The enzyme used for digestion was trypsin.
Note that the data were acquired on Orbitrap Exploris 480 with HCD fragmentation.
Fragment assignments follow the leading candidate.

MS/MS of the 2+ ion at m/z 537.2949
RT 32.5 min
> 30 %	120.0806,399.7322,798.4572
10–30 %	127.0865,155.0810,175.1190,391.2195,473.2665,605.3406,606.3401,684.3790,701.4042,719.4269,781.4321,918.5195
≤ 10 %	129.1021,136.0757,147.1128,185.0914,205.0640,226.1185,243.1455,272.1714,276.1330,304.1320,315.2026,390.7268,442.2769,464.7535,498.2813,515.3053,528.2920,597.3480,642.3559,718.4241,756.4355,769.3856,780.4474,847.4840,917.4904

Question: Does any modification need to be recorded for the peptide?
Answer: No modification to report.

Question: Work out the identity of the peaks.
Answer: 120.08 = imm. F | 175.12 = y(1)+ | 185.09 = int PS | 272.17 = y(2)+ | 276.13 = b(3)+ | 390.73 = y(7)-H2O++ | 391.22 = y(7)-NH3++ | 399.73 = y(7)++ | 464.75 = y(8)-NH3++ | 473.27 = y(8)++ | 498.28 = y(4)-NH3+ | 515.31 = y(4)+ | 528.29 = precursor-H2O++ | 597.35 = y(5)-NH3+ | 684.38 = y(6)-NH3+ | 701.40 = y(6)+ | 780.45 = y(7)-H2O+ | 781.43 = y(7)-NH3+ | 798.46 = y(7)+

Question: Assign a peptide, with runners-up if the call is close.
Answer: GAFPSVSRPR [0.99]

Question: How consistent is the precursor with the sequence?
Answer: The theoretical m/z is 537.2962, which gives an error of -2.4 ppm.

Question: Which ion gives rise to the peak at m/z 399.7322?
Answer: For m/z 399.7322, the assignment is y(7)++: the last 7 residues (PSVSRPR), charge 2+.

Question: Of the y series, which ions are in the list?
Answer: y1, y2, y4, y6, y7 and y8.

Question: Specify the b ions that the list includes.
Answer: b3.